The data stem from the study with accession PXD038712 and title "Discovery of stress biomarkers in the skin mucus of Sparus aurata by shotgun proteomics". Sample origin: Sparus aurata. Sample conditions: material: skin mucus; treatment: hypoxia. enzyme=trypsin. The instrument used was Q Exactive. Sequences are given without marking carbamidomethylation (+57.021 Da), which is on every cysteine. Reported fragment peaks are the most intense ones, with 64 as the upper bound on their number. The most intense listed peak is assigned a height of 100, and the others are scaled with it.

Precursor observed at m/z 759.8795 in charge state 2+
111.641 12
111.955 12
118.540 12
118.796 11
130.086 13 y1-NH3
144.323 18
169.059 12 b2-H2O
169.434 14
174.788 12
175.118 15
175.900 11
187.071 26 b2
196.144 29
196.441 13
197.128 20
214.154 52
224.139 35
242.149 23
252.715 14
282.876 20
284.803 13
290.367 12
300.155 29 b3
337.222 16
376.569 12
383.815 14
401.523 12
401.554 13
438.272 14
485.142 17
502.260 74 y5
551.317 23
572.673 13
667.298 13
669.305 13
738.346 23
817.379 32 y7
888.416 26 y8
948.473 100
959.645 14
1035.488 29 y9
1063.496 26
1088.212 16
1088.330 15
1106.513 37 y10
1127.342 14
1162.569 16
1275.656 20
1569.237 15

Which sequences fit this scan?
EGIIAFAWEPNGSK
Match confidence: 99%
Looks chimeric with: QIIVDPLAFSEER/2 at m/z 758.90, with y1 175.118, b2 242.149, y5 667.298, y8 948.473, y9 1063.496, y10 1162.569, y11 1275.656